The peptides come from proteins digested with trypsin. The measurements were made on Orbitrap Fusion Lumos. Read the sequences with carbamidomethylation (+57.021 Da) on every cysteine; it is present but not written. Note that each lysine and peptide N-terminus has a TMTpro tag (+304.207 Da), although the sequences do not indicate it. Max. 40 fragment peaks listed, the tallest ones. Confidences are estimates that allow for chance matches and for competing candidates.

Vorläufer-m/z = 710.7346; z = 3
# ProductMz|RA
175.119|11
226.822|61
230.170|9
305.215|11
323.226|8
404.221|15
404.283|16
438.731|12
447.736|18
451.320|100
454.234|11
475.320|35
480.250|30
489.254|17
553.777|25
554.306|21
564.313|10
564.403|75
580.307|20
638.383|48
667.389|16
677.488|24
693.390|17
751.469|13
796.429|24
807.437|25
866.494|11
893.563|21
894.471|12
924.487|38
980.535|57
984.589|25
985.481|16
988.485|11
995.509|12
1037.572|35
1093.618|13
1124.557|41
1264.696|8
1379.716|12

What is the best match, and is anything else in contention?
VAYIDGGILQEIHIER
How sure: 99%

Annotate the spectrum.
175.119 [y1], 554.306 [y4], 667.389 [y5], 796.429 [y6], 924.487 [y7], 1037.572 [y8], 1264.696 [y11], 1379.716 [y12], 404.283 [b1], 475.320 [b2], 638.383 [b3], 751.469 [b4], 866.494 [b5], 980.535 [b7], 1093.618 [b8], 454.234 [y7-NH3++], 305.215 [cleaved tag]

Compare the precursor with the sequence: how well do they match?
The m/z calculates to 710.7341, so the error is +0.7 ppm.